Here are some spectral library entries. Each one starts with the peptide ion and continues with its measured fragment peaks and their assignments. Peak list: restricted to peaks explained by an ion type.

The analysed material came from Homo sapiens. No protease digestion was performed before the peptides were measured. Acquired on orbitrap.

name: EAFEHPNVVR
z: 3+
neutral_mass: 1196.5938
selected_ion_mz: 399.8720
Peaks
[120.081,44] = imm F
[173.092,5] = a2
[175.119,10] = y1
[183.077,5] = b2-H2O
[191.118,4] = int(AF-CO)
[212.104,4] = int(PN)
[219.113,1] = int(AF)
[235.120,2] = int(HP)
[239.115,2] = int(EH-CO)
[249.099,11] = int(EH-H2O)
[249.124,3] = int(FE-CO)
[257.162,1] = y2-NH3
[267.109,11] = int(EH)
[274.188,4] = y2
[277.119,1] = int(FE)
[284.168,1] = y5-NH3^2+
[311.172,5] = int(PNV)
[373.257,3] = y3
[396.169,3] = int(FEH-H2O)
[410.241,2] = int(PNVV)
[414.178,6] = int(FEH)
[470.272,3] = y4-NH3
[487.300,10] = y4
[567.325,6] = y5-NH3
[584.353,100] = y5
[721.411,25] = y6
[832.446,7] = y7-H2O
[850.456,5] = y7
[997.525,5] = y8
//
Certainty: firm

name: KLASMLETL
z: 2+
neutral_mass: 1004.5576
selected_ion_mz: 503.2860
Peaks
[74.061,27] = imm T
[84.045,8] = imm E-H2O
[84.081,25] = imm K-NH3
[86.097,100] = imm L/I
[102.055,7] = imm E
[132.102,41] = y1
[215.139,8] = y2-H2O
[233.149,39] = y2
[531.296,6] = b5
[644.378,10] = b6
[773.413,13] = b7
[874.462,3] = b8
//
Certainty: firm

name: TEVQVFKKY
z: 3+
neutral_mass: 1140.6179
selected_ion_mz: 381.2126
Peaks
[84.045,95] = imm E-H2O
[84.081,61] = imm K-NH3
[120.081,82] = imm F
[136.076,100] = imm Y
[147.081,22] = y2-NH3^2+
[203.103,97] = a2
[231.098,32] = b2
[310.176,39] = y2
[438.271,23] = y3
[585.341,37] = y4
[684.409,59] = y5
[795.441,55] = y6-NH3
[812.470,47] = y6
[911.535,71] = y7
[1022.567,57] = y8-H2O
[1040.573,35] = y8
//
Certainty: firm

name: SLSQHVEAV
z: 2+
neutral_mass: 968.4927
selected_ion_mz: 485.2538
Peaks
[72.081,55] = imm V
[86.097,64] = imm L/I
[102.055,12] = imm E
[110.071,14] = imm H
[118.086,31] = y1
[171.113,6] = y2-H2O
[173.128,100] = a2
[189.123,19] = y2
[201.123,33] = b2
[353.157,17] = int(SQH)
[382.190,5] = b7-H2O^2+
[452.224,18] = int(SQHV)
[553.268,7] = b5
[554.291,8] = y5
[769.382,14] = y7
[781.383,14] = b7
//
Certainty: firm